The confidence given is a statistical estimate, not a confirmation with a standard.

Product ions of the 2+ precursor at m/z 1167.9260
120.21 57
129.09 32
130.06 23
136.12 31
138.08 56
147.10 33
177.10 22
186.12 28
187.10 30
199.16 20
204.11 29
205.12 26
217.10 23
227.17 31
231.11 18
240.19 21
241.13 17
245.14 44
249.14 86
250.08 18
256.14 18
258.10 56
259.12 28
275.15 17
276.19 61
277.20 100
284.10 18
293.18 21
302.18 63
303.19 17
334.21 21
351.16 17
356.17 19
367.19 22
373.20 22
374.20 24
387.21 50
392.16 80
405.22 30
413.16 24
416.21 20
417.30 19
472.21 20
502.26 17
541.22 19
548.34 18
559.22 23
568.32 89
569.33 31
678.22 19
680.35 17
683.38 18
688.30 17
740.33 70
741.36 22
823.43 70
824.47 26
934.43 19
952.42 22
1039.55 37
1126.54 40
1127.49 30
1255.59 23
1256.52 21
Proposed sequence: FEDEGAGFEESSET[Phospho]GDYEEK
Chance of being right: 55%
Also possible: FEDEGAGFEESS[Phospho]ETGDYEEK - 35%; FEDEGAGFEES[Phospho]SETGDYEEK - 5%
The fragments leave the site open.
Protein's organism: Mus musculus | Neutral mass: 2333.837 Da
Fragment matches, taking the likeliest candidate:
277.20  b_2
568.32  y_4
249.14  a_2
392.16  b_3
740.33  y_6
823.43  y_7-H3PO4
276.19  y_2
387.21  y_3-H2O
1126.54  y_10-H3PO4
147.10  y_1
129.09  y_1-H2O
569.33  y_4 isotope
136.12  Imm-Y
405.22  y_3
1127.49  y_10-H3PO4 isotope
824.47  y_7-H3PO4 isotope
374.20  b_3-H2O
1255.59  y_11-H3PO4
952.42  y_8-H3PO4
741.36  y_6 isotope
1256.52  y_11-H3PO4 isotope
678.22  a_7
683.38  y_5
688.30  b_7-H2O

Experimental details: organism=Mus musculus. The instrument in this experiment was Orbitrap Fusion Lumos. Fragment tolerance: 0.5 m/z.